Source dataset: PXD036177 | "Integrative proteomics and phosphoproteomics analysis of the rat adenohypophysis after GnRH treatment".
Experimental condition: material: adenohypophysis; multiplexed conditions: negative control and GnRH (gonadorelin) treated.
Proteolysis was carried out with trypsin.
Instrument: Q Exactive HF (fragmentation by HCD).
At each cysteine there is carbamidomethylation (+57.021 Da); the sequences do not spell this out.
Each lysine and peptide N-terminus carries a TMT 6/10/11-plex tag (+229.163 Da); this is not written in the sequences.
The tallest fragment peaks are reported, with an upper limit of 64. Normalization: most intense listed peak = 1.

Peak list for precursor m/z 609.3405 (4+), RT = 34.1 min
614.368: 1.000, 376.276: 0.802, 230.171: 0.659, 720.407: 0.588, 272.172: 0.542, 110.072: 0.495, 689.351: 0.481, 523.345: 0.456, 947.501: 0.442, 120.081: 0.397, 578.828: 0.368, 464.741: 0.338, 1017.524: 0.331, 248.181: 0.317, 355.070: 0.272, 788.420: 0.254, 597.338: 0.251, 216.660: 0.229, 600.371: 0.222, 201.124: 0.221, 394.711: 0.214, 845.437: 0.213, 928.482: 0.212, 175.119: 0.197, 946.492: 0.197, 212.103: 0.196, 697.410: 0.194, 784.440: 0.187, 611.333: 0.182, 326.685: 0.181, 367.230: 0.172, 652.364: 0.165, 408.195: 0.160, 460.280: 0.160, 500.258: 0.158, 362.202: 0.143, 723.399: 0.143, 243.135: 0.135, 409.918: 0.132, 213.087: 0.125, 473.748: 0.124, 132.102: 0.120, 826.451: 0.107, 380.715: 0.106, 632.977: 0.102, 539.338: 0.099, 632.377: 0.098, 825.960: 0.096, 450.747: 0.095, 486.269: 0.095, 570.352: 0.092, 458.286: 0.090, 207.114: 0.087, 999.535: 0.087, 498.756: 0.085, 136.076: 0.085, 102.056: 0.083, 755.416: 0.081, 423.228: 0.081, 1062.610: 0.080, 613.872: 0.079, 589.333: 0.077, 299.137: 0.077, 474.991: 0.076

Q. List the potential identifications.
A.
* HLGDAFKPDPNSSSFK (confidence 0.99)

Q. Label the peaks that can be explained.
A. imm. H 110.07 | imm. F 120.08 | intact tag 230.17 | int. PNS 299.14 | b4++ 326.69 | b5++ 362.20 | b1 367.23 | y1 376.28 | b7+++ 409.92 | y2 523.35 | b7++ 614.37 | b4 652.36 | y4 697.41 | b9++ 720.41 | b5 723.40 | y5 784.44 | b11++ 825.96 | b14-H2O++ 947.50

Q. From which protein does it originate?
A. TNF receptor-associated factor (Traf3, A0A0G2K7X2), residues 549 to 564.